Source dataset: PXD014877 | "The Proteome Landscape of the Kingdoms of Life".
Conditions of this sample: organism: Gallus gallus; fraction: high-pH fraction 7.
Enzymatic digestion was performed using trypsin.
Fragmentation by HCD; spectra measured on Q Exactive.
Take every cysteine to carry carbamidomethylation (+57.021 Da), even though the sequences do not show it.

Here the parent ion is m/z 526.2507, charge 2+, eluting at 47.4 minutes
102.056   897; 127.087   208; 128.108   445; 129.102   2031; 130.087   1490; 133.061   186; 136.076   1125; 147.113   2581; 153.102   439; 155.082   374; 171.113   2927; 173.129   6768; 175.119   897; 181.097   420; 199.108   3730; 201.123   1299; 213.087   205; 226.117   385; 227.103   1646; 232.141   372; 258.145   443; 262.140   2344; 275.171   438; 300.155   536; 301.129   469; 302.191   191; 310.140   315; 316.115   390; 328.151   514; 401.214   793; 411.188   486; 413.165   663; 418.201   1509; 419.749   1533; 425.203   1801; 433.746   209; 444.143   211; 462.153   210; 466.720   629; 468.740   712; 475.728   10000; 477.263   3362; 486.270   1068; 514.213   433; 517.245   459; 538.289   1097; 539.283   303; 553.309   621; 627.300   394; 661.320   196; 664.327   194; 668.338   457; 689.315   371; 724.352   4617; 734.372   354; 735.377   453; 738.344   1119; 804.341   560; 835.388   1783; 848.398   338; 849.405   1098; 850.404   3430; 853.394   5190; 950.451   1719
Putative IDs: {"TPEGELYDK": "confident, 99%"}
PTMs: none
Chemical formula: C46H70N10O18
Precursor error: -0.1 ppm
Share of listed intensity explained: 61%
Backbone bonds with an ion: 7 of 8
Identified fragments:
ion	m/z
imm(E)	102.056
y1-H2O	129.102
y1-NH3	130.087
imm(Y)	136.076
y1	147.113
a2	171.113
b2-H2O	181.097
b2	199.108
PE internal	227.103
y2	262.140
a3	300.155
b3-H2O	310.140
EGE internal	316.115
b3	328.151
PEGE internal	413.165
y3	425.203
y8-H2O^2	466.720
y8^2	475.728
b5	514.213
prec-H2O^2	517.245
y4	538.289
b6	627.300
PEGELY internal	689.315
y6	724.352
y7-H2O	835.388
y7	853.394
y8	950.451